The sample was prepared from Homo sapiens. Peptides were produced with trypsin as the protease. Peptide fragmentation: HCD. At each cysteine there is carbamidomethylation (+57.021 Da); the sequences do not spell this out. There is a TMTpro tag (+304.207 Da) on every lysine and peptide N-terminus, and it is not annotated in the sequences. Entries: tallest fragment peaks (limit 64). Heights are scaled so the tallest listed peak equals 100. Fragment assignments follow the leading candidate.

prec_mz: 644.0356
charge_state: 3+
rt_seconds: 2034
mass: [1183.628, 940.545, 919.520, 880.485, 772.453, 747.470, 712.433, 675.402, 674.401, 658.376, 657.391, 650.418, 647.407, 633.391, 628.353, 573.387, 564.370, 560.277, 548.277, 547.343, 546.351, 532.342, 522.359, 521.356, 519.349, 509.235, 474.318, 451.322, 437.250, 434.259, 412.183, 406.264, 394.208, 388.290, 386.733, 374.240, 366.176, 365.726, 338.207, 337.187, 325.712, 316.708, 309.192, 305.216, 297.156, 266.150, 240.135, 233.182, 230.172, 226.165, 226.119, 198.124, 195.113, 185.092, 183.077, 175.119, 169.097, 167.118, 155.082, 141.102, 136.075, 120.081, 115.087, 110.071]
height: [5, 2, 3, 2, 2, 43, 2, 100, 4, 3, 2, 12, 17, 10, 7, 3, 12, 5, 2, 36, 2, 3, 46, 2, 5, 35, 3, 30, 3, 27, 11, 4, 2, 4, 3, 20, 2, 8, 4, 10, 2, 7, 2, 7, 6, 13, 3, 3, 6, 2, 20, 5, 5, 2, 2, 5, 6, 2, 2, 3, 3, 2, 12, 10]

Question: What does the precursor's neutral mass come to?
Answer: From (m/z − 1.00728) × 3 we get 1929.085 Da.

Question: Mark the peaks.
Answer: 141.102 int(PA-CO), 167.118 int(PP-CO), 169.097 int(PA), 195.113 int(PP), 198.124 int(QP-CO), 226.119 int(QP), 226.165 y1^2+, 240.135 int(PAA), 266.150 int(PPA), 297.156 int(PQA), 305.216 intact tag, 325.712 y3^2+, 337.187 int(PPAA), 365.726 y4-NH3^2+, 374.240 y4^2+, 394.208 int(QPPA), 406.264 a1, 412.183 int(DPQA), 434.259 b1, 451.322 y1, 509.235 int(PPAAGD), 519.349 a2, 522.359 y2, 547.343 b2, 628.353 y10^2+, 633.391 y3-NH3, 647.407 a3, 650.418 y3, 657.391 b3-H2O, 658.376 b3-NH3, 675.402 b3, 747.470 y4, 772.453 b4, 919.520 y6, 940.545 b6, 1183.628 b9

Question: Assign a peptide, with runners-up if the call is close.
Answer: ELQPPAAGDPQAK
Certainty: confident, 99%

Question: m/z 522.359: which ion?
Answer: m/z 522.359: y2, the last 2 residues (AK), charge 1+.

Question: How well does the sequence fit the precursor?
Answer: The mass error is +1.7 ppm, as the calculated m/z is 644.0345.